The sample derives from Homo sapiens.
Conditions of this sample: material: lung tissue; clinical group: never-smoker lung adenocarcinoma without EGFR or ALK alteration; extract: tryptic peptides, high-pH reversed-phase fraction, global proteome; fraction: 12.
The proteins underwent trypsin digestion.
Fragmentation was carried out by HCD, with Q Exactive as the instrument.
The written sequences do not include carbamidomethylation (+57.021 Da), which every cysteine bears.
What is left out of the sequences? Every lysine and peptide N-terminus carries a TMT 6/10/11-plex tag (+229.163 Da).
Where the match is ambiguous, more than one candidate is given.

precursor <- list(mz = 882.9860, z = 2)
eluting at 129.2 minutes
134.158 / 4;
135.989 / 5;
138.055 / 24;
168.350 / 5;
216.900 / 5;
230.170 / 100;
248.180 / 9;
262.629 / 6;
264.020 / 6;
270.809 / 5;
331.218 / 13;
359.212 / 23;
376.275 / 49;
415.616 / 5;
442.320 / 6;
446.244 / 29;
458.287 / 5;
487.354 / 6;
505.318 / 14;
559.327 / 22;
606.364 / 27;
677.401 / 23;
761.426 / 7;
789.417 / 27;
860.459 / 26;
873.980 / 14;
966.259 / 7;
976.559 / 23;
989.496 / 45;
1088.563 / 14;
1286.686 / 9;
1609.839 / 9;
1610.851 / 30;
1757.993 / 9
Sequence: ESLTEAEVATEK - firm, 99%
PTMs: only the fixed ones | Chemical formula: C70[13C]8H131N15[15N]2O28 | Precursor mass error: +0.9 ppm | Intensity explained: 71% | Protein: DNA ligase 1 (LIG1, P18858) | Location: 162-173 | Species: Homo sapiens | Order not fixed by the main ion series: T4-E5
What each peak is:
376.28,y1
505.32,y2
606.36,y3
677.40,y4
359.21,b1
446.24,b2
559.33,b3
789.42,b5
860.46,b6
989.50,b7
1088.56,b8
331.22,a1
761.43,a5
873.98,precursor-H2O²⁺
230.17,tag ion